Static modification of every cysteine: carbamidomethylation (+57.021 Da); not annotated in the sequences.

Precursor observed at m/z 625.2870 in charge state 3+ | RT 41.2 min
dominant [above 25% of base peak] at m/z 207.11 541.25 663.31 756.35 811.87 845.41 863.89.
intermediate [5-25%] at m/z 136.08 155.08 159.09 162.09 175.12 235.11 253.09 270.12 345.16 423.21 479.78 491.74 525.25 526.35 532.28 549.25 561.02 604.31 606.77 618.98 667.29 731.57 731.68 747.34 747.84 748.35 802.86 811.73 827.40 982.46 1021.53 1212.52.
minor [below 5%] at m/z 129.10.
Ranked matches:
#1 FSQWLDDHPSEK(+114.04)DR, probability 99%
Molecular formula: C81H116N24O28; Monoisotopic mass: 1872.8391 Da; Share of listed intensity explained: 79%; Species: Mus musculus; Observed mass: 1872.839 Da; Order not fixed by the main ion series: S10-E11, K12-D13
Peaks accounted for: [(845.41, "y(6)"), (756.35, "y(11)²⁺"), (811.87, "y(12)-NH3²⁺"), (663.31, "y(10)²⁺"), (863.89, "y(13)²⁺"), (207.11, "a(2)"), (606.77, "y(9)²⁺"), (982.46, "y(7)"), (491.74, "y(7)²⁺"), (175.12, "y(1)"), (423.21, "y(6)²⁺"), (748.35, "y(5)"), (235.11, "b(2)"), (159.09, "imm(W)"), (747.84, "y(11)-NH3²⁺"), (253.09, "int DH"), (549.25, "b(4)"), (827.40, "y(6)-H2O"), (1212.52, "y(9)"), (532.28, "y(3)"), (345.16, "b(3)-H2O"), (747.34, "y(11)-H2O²⁺")]

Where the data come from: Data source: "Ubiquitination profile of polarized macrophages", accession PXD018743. Sample organism: Mus musculus. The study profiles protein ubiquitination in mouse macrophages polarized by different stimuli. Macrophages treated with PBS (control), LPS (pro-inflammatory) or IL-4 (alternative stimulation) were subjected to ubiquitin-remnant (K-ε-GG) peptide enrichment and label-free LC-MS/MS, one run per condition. Recorded for this sample: material: macrophages; treatment: vehicle (PBS); extract: K-ε-GG ubiquitin remnant peptide enrichment. Protease: trypsin. Fragmentation: HCD; instrument: Q Exactive.